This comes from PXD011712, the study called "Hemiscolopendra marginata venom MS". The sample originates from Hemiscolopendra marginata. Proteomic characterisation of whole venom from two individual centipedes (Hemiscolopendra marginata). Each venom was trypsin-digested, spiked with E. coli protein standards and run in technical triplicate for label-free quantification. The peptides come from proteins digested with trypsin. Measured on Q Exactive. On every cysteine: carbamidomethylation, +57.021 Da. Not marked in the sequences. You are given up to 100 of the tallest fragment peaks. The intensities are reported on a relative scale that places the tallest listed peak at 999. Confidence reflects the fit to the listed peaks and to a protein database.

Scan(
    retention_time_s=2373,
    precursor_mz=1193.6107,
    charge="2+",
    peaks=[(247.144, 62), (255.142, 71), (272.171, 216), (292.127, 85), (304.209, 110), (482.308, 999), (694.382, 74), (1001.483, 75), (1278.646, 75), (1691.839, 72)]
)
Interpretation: KYQYLGENIYIGSYPDPIPR
ID confidence: low, 60%
Interpreted peaks:
ion	m/z
y4	482.308
y2	272.171
int(YQ)	292.127
b17^2	1001.483
y6	694.382
y2-NH3	255.142